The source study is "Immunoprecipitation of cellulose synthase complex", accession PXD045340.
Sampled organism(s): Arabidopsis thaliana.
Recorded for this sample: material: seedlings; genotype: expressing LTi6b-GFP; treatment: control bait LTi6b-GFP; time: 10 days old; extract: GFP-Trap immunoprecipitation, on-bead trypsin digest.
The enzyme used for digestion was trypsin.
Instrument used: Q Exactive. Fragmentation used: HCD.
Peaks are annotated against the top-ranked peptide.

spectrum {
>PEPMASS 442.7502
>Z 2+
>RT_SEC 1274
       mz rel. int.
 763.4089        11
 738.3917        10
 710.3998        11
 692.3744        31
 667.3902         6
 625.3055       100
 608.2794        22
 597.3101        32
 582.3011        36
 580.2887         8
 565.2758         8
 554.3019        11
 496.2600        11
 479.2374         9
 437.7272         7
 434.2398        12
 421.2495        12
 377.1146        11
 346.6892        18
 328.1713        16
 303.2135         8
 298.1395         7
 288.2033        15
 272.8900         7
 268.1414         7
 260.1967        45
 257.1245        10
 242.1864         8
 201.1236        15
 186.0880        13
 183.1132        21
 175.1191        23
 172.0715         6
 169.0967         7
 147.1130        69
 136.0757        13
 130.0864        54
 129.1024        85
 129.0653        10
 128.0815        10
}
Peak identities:
147.1130: y1
260.1967: y2
172.0715: b1
328.1713: b2
496.2600: b4
625.3055: b5
738.3917: b6
129.1024: y1-18
130.0864: y1-17
242.1864: y2-18
479.2374: b4-17
608.2794: b5-17
597.3101: a5
434.2398: precursor-17^2
169.0967: internal-PA
298.1395: internal-PAE
Proposed peptides:
1. [Carbamyl]-QRPAEIK [0.80]
2. anything else [0.20]
Precursor neutral mass: 883.486 Da